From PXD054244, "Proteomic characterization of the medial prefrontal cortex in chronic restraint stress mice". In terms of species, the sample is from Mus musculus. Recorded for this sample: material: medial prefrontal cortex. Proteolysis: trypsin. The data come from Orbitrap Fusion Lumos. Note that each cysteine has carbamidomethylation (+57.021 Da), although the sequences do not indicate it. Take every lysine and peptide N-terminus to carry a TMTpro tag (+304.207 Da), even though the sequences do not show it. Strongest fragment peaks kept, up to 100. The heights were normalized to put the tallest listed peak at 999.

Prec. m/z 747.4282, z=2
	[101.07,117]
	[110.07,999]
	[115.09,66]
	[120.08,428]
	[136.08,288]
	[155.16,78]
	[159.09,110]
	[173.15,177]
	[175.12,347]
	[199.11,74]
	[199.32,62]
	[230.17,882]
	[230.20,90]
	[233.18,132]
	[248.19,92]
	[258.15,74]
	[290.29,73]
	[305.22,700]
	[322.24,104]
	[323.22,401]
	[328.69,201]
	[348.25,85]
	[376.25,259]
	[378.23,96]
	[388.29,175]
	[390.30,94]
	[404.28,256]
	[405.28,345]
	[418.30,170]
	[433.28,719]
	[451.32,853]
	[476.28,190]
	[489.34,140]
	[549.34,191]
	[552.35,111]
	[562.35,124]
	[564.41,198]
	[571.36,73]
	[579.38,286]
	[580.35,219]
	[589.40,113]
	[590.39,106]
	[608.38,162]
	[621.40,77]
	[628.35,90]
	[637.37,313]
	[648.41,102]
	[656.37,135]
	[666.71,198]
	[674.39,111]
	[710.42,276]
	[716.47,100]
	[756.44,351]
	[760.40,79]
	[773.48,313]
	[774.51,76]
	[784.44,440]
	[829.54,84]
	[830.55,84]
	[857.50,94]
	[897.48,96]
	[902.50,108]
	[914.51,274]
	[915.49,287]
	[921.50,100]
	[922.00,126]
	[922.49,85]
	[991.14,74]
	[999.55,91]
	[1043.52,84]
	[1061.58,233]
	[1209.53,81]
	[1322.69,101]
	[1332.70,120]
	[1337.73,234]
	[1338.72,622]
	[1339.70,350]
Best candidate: QFGFMQK (prob. 0.99)
PTMs: only the fixed ones | Chemical formula: C57[13C]14H110N12[15N]4O16S | Matched intensity: 37% | Neutral mass: 1492.842 Da | Order not shown by the fragments: none
Explained peaks: 451.32 y1, 433.28 b1, 305.22 cleaved tag, 784.44 b4, 120.08 imm(F), 756.44 a4, 405.28 a1, 637.37 b3, 579.38 y2, 710.42 y3, 914.51 y5, 1061.58 y6, 580.35 b2, 562.35 y2-NH3, 101.07 imm(Q), 552.35 a2, 897.48 b5-H2O, 857.50 y4, 1043.52 b6